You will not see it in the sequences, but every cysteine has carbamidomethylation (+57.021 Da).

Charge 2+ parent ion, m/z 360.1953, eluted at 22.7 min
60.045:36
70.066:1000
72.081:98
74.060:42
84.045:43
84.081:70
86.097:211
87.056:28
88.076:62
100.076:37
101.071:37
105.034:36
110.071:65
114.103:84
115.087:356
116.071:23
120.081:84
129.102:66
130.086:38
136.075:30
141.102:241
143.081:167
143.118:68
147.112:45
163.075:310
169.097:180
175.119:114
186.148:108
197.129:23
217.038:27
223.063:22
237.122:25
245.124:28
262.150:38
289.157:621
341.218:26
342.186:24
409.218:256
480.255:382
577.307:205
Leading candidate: AAPAGVHP, 90%
Modified residues: none
Molecular formula: C32H50N10O9
Calculated monoisotopic mass: 718.3762 Da
Cleavages seen: 4 of 7
Precursor neutral mass: 718.376 Da
Termini: one end was not made by the enzyme
Residues whose order the peaks leave open: G5-H7
Marked peaks: 116.071 -> y1 | 409.218 -> y4 | 480.255 -> y5 | 577.307 -> y6 | 289.157 -> y6++ | 143.081 -> b2 | 115.087 -> a2 | 141.102 -> int(AP-CO) | 169.097 -> int(AP) | 70.066 -> imm. P | 72.081 -> imm. V | 110.071 -> imm. H

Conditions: Sample conditions: material: lung. The proteins underwent trypsin digestion. How were the ions fragmented? By HCD.